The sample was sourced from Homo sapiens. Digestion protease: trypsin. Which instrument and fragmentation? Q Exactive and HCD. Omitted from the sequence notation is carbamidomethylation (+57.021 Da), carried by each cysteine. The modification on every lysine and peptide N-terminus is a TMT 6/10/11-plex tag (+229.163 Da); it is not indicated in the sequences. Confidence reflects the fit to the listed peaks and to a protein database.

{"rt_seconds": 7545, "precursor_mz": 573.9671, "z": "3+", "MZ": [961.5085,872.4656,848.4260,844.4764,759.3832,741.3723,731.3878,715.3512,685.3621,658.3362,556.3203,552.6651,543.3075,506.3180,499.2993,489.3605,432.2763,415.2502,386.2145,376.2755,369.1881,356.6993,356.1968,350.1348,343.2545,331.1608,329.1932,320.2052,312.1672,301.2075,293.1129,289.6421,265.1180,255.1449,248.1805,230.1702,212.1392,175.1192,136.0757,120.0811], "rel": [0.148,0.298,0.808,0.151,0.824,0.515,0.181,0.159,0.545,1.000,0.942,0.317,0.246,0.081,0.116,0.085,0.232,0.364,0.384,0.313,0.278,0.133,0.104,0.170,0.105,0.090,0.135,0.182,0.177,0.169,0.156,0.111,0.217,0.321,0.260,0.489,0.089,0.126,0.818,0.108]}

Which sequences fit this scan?
ANQDTIYEGIGGPR (confidence 0.99)

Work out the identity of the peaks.
136.0757,immonium Y
175.1192,y1
230.1702,whole tag
255.1449,y2-NH3
265.1180,int. YE-CO
293.1129,int. YE
301.2075,b1
312.1672,y3-NH3
329.1932,y3
350.1348,int. YEG
369.1881,y4-NH3
386.2145,y4
415.2502,b2
499.2993,y5
543.3075,b3
556.3203,y6
658.3362,b4
685.3621,y7
731.3878,a5
741.3723,b5-H2O
759.3832,b5
844.4764,a6
848.4260,y8
872.4656,b6
961.5085,y9

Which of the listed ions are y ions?
y1, y3, y4, y5, y6, y7, y8 and y9.